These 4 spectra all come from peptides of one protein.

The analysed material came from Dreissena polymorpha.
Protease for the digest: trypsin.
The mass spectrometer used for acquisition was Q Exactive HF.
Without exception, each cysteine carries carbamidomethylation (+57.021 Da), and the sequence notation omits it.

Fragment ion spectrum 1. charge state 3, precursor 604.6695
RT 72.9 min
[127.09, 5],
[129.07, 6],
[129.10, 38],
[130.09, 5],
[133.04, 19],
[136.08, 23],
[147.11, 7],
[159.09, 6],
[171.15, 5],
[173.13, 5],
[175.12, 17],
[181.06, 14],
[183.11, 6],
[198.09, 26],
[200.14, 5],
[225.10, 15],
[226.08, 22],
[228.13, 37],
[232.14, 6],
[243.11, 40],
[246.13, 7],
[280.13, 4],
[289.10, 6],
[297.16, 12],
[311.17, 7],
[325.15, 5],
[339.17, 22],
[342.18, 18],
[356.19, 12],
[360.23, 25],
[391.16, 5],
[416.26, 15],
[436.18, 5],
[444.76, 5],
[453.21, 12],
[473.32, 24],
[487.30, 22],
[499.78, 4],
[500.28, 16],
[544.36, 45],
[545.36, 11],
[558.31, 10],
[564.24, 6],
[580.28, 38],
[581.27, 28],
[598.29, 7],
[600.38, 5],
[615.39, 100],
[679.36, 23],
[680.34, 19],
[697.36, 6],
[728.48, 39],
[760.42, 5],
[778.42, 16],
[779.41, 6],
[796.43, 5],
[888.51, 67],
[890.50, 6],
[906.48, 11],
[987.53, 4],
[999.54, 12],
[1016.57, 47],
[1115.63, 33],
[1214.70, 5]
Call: QNLNQVVQCIAALGRK (confidence 0.99)
Fragment ions:
[127.09, 5] = none,
[129.07, 6] = none,
[129.10, 38] = y1-18,
[130.09, 5] = y1-17,
[133.04, 19] = immonium C(cam),
[136.08, 23] = none,
[147.11, 7] = y1,
[159.09, 6] = none,
[171.15, 5] = none,
[173.13, 5] = none,
[175.12, 17] = none,
[181.06, 14] = none,
[183.11, 6] = none,
[198.09, 26] = none,
[200.14, 5] = int NL-28,
[225.10, 15] = b2-18,
[226.08, 22] = b2-17,
[228.13, 37] = int NL,
[232.14, 6] = none,
[243.11, 40] = b2,
[246.13, 7] = none,
[280.13, 4] = none,
[289.10, 6] = int QC,
[297.16, 12] = none,
[311.17, 7] = none,
[325.15, 5] = none,
[339.17, 22] = b3-17,
[342.18, 18] = int NLN,
[356.19, 12] = b3,
[360.23, 25] = y3,
[391.16, 5] = none,
[416.26, 15] = none,
[436.18, 5] = none,
[444.76, 5] = y8^2,
[453.21, 12] = b4-17,
[473.32, 24] = y4,
[487.30, 22] = none,
[499.78, 4] = none,
[500.28, 16] = y9-17^2,
[544.36, 45] = y5,
[545.36, 11] = none,
[558.31, 10] = y10^2,
[564.24, 6] = none,
[580.28, 38] = b5-18,
[581.27, 28] = b5-17,
[598.29, 7] = b5,
[600.38, 5] = none,
[615.39, 100] = y6,
[679.36, 23] = none,
[680.34, 19] = b6-17,
[697.36, 6] = b6,
[728.48, 39] = y7,
[760.42, 5] = none,
[778.42, 16] = b7-18,
[779.41, 6] = none,
[796.43, 5] = b7,
[888.51, 67] = y8,
[890.50, 6] = none,
[906.48, 11] = b8-18,
[987.53, 4] = none,
[999.54, 12] = y9-17,
[1016.57, 47] = y9,
[1115.63, 33] = y10,
[1214.70, 5] = y11

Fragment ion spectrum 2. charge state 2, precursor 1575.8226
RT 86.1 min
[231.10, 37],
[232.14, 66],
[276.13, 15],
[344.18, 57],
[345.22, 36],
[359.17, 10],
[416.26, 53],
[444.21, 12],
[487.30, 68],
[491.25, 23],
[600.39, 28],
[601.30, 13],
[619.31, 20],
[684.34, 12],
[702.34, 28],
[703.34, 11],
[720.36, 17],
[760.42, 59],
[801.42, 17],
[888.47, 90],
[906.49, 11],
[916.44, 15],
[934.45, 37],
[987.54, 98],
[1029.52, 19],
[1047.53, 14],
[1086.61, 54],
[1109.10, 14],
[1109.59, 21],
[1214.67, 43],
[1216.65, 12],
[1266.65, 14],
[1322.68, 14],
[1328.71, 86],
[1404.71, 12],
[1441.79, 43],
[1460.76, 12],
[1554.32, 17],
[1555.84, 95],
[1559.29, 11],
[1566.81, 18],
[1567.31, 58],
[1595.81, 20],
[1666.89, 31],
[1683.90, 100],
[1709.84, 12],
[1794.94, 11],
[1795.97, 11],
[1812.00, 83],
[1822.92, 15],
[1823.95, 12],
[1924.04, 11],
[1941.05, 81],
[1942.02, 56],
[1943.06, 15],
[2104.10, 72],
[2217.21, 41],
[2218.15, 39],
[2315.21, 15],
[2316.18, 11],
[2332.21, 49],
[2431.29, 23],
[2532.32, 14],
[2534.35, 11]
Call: TELFQTVDLYEKQNLNQVVQCIAALGR (confidence 0.99)
Fragment ions:
[231.10, 37] = b2,
[232.14, 66] = y2,
[276.13, 15] = int FQ,
[344.18, 57] = b3,
[345.22, 36] = y3,
[359.17, 10] = none,
[416.26, 53] = y4,
[444.21, 12] = int QTVD,
[487.30, 68] = y5,
[491.25, 23] = b4,
[600.39, 28] = y6,
[601.30, 13] = b5-18,
[619.31, 20] = b5,
[684.34, 12] = none,
[702.34, 28] = b6-18,
[703.34, 11] = b6-17,
[720.36, 17] = b6,
[760.42, 59] = y7,
[801.42, 17] = b7-18,
[888.47, 90] = y8,
[906.49, 11] = y16^2,
[916.44, 15] = b8-18,
[934.45, 37] = b8,
[987.54, 98] = y9,
[1029.52, 19] = b9-18,
[1047.53, 14] = b9,
[1086.61, 54] = y10,
[1109.10, 14] = y19^2,
[1109.59, 21] = none,
[1214.67, 43] = y11,
[1216.65, 12] = none,
[1266.65, 14] = y22^2,
[1322.68, 14] = none,
[1328.71, 86] = y12,
[1404.71, 12] = none,
[1441.79, 43] = y13,
[1460.76, 12] = y25^2,
[1554.32, 17] = none,
[1555.84, 95] = y14,
[1559.29, 11] = none,
[1566.81, 18] = parent-18^2,
[1567.31, 58] = parent-17^2,
[1595.81, 20] = b13,
[1666.89, 31] = y15-17,
[1683.90, 100] = y15,
[1709.84, 12] = b14,
[1794.94, 11] = a15,
[1795.97, 11] = none,
[1812.00, 83] = y16,
[1822.92, 15] = b15,
[1823.95, 12] = none,
[1924.04, 11] = none,
[1941.05, 81] = y17,
[1942.02, 56] = none,
[1943.06, 15] = none,
[2104.10, 72] = y18,
[2217.21, 41] = y19,
[2218.15, 39] = none,
[2315.21, 15] = y20-17,
[2316.18, 11] = none,
[2332.21, 49] = y20,
[2431.29, 23] = y21,
[2532.32, 14] = y22,
[2534.35, 11] = none

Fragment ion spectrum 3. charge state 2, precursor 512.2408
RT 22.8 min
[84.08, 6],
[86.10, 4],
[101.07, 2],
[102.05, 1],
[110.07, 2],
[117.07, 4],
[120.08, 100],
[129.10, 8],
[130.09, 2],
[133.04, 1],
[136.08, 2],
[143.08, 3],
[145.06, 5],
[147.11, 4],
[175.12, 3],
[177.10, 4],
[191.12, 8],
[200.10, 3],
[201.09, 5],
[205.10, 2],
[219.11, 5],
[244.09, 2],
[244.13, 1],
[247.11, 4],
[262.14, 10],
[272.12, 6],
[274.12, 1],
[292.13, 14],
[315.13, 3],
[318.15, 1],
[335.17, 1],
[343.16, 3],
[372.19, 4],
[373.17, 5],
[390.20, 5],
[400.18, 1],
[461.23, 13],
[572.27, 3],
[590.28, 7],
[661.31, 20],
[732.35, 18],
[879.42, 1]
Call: SGFAAEAQDK (confidence 0.99)
Fragment ions:
[84.08, 6] = immonium K-17,
[86.10, 4] = none,
[101.07, 2] = immonium Q,
[102.05, 1] = immonium E,
[110.07, 2] = none,
[117.07, 4] = a2,
[120.08, 100] = immonium F,
[129.10, 8] = y1-18,
[130.09, 2] = y1-17,
[133.04, 1] = none,
[136.08, 2] = none,
[143.08, 3] = int AA,
[145.06, 5] = b2,
[147.11, 4] = y1,
[175.12, 3] = none,
[177.10, 4] = int GF-28,
[191.12, 8] = int FA-28,
[200.10, 3] = int AQ,
[201.09, 5] = int AE,
[205.10, 2] = int GF,
[219.11, 5] = int FA,
[244.09, 2] = int QD,
[244.13, 1] = y2-18,
[247.11, 4] = none,
[262.14, 10] = y2,
[272.12, 6] = int AAE,
[274.12, 1] = b3-18,
[292.13, 14] = b3,
[315.13, 3] = int AQD,
[318.15, 1] = none,
[335.17, 1] = none,
[343.16, 3] = int AAEA,
[372.19, 4] = y3-18,
[373.17, 5] = y3-17,
[390.20, 5] = y3,
[400.18, 1] = int AEAQ,
[461.23, 13] = y4,
[572.27, 3] = y5-18,
[590.28, 7] = y5,
[661.31, 20] = y6,
[732.35, 18] = y7,
[879.42, 1] = y8

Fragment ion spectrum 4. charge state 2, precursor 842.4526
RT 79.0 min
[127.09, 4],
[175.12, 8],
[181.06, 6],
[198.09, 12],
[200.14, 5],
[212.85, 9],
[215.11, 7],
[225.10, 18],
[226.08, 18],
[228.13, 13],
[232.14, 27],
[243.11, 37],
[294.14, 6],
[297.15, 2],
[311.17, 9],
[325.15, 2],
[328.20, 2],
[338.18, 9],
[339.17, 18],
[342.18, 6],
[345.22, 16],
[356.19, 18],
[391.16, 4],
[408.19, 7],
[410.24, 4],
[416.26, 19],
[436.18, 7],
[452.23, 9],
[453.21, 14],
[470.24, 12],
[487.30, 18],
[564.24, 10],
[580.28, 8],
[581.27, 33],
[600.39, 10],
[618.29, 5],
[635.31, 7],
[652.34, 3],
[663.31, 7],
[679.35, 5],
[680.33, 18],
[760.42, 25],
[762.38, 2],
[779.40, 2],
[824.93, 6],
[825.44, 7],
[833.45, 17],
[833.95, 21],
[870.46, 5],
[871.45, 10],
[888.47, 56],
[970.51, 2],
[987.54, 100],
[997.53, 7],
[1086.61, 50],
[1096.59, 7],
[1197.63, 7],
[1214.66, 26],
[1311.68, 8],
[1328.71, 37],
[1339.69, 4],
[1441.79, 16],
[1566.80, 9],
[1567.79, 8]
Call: QNLNQVVQCIAALGR (confidence 0.99)
Fragment ions:
[127.09, 4] = none,
[175.12, 8] = y1,
[181.06, 6] = none,
[198.09, 12] = none,
[200.14, 5] = int NL-28,
[212.85, 9] = none,
[215.11, 7] = a2,
[225.10, 18] = b2-18,
[226.08, 18] = b2-17,
[228.13, 13] = int NL,
[232.14, 27] = y2,
[243.11, 37] = b2,
[294.14, 6] = none,
[297.15, 2] = none,
[311.17, 9] = none,
[325.15, 2] = none,
[328.20, 2] = a3,
[338.18, 9] = b3-18,
[339.17, 18] = b3-17,
[342.18, 6] = int NLN,
[345.22, 16] = y3,
[356.19, 18] = b3,
[391.16, 4] = none,
[408.19, 7] = none,
[410.24, 4] = none,
[416.26, 19] = y4,
[436.18, 7] = none,
[452.23, 9] = b4-18,
[453.21, 14] = b4-17,
[470.24, 12] = b4,
[487.30, 18] = y5,
[564.24, 10] = none,
[580.28, 8] = b5-18,
[581.27, 33] = b5-17,
[600.39, 10] = y6,
[618.29, 5] = none,
[635.31, 7] = none,
[652.34, 3] = none,
[663.31, 7] = none,
[679.35, 5] = b6-18,
[680.33, 18] = b6-17,
[760.42, 25] = y7,
[762.38, 2] = none,
[779.40, 2] = b7-17,
[824.93, 6] = none,
[825.44, 7] = none,
[833.45, 17] = parent-18^2,
[833.95, 21] = parent-17^2,
[870.46, 5] = none,
[871.45, 10] = y8-17,
[888.47, 56] = y8,
[970.51, 2] = y9-17,
[987.54, 100] = y9,
[997.53, 7] = none,
[1086.61, 50] = y10,
[1096.59, 7] = none,
[1197.63, 7] = y11-17,
[1214.66, 26] = y11,
[1311.68, 8] = y12-17,
[1328.71, 37] = y12,
[1339.69, 4] = b12,
[1441.79, 16] = y13,
[1566.80, 9] = none,
[1567.79, 8] = none

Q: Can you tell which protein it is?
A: Transgelin (DPMN_050046, A0A9D4CG07).

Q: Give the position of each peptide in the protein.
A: SGFAAEAQDK (8-17), TELFQTVDLYEKQNLNQVVQCIAALGR (107-133), QNLNQVVQCIAALGR (119-133), QNLNQVVQCIAALGRK (119-134).

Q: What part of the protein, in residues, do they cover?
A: 20%, that is 38 of 192 residues.